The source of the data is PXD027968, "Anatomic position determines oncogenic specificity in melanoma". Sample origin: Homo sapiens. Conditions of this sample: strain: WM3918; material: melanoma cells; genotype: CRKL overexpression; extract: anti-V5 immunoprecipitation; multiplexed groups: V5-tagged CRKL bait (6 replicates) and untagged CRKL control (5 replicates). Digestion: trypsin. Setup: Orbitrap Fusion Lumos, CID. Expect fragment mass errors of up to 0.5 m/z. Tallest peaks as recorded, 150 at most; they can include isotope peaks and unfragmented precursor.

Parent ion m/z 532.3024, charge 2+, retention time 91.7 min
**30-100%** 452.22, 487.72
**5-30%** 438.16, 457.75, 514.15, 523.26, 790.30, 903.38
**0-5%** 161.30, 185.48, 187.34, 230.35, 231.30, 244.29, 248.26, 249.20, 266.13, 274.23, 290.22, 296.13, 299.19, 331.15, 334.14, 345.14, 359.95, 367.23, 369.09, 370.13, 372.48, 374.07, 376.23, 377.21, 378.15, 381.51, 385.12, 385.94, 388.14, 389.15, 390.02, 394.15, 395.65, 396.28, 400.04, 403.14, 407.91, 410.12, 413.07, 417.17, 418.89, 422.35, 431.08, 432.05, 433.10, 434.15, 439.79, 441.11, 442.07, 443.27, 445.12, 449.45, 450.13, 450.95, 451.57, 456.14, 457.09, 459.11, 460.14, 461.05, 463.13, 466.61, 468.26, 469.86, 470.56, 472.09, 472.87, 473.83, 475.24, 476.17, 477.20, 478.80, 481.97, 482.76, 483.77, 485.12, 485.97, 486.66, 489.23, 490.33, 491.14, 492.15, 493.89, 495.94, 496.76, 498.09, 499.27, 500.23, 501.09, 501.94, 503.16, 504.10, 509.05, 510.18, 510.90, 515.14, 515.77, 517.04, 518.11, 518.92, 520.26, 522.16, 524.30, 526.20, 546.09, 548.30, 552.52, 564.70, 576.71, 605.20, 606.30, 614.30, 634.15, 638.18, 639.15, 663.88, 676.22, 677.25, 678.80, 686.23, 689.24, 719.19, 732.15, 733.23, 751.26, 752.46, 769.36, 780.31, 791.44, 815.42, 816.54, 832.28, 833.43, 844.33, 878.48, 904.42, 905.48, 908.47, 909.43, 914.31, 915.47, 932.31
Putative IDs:
1) [TMT6plex]-DFLAGGIAA, confident, 99%
Modified residues: a TMT 6/10/11-plex tag on the N-terminus; Monoisotopic mass: 1062.5913 Da; Precursor error: -0.9 ppm; Explained intensity: 19%; Backbone bonds with an ion: 4 of 8; Taxon: Homo sapiens; Precursor neutral mass: 1062.590 Da; Specificity: one end was not made by the enzyme; Order taken from the database: D1-L3
Identified fragments:
ion	m/z
prec-18^2+	523.26
b3	605.20
b3 13C	606.30
b4	676.22
b4 13C	677.25
b6	790.30
b6 13C	791.44
b7	903.38
b7 13C	904.42